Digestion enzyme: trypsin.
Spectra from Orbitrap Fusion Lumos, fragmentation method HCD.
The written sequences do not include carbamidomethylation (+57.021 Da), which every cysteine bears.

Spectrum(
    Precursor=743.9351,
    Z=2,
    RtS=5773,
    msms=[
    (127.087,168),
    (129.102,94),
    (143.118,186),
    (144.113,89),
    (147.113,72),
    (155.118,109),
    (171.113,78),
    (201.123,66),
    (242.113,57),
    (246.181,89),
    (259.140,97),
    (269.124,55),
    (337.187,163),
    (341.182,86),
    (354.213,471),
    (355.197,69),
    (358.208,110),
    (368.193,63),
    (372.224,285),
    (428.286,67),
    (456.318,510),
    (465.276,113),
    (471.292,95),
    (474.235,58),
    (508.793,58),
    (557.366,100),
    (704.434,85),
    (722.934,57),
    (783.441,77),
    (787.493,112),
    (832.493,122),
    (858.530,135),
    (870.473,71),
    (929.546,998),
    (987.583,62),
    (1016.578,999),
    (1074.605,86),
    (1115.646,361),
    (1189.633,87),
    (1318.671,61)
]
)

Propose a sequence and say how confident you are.
ISK[Carbamyl]VSPGAFTPLVK (prob. 90%)

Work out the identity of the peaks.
{"129.102": "y1-H2O", "147.113": "y1", "201.123": "b2", "242.113": "internal-SPG", "246.181": "y2", "259.140": "internal-SK[Carbamyl]", "341.182": "internal-VSPG", "354.213": "b3-H2O", "355.197": "b3-NH3", "358.208": "internal-SK[Carbamyl]V", "372.224": "b3", "456.318": "y4", "465.276": "y9^2", "471.292": "b4", "474.235": "internal-PGAFT", "508.793": "y10^2", "557.366": "y5", "704.434": "y6", "783.441": "b8", "832.493": "y8", "929.546": "y9", "1016.578": "y10", "1115.646": "y11"}

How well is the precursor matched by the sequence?
The error is +0.1 ppm relative to the theoretical m/z of 743.9350.